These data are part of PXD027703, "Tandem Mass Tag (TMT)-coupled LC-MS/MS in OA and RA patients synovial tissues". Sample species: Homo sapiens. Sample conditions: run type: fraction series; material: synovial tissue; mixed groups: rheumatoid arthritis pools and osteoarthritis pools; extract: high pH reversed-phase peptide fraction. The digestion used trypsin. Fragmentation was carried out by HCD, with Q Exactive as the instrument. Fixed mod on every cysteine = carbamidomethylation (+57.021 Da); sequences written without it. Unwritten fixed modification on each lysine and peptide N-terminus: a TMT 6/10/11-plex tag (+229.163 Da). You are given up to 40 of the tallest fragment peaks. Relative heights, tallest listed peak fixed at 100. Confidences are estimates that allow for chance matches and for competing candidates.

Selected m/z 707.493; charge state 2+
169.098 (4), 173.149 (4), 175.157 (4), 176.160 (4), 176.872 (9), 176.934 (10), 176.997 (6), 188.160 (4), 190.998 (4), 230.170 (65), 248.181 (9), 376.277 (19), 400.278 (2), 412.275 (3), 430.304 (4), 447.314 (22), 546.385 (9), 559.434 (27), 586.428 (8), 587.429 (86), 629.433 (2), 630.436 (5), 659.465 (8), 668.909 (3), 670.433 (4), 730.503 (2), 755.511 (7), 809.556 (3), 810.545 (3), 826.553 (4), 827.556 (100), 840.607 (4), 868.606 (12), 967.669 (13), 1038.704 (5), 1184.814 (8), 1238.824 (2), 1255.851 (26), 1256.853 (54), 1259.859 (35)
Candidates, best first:
1) KPALVAK: confident
Matched intensity: 63%; Measured neutral mass: 1412.971 Da; Order taken from the database: none
Ion assignments:
376.28,y1 +K
447.31,y2 +A
546.39,y3 +V
659.47,y4 +L
730.50,y5 +A
827.56,y6 +P
587.43,b1 +K
755.51,b3 +PA
868.61,b4 +L
967.67,b5 +V
1038.70,b6 +A
559.43,a1
840.61,a4
169.10,internal PA
230.17,whole tag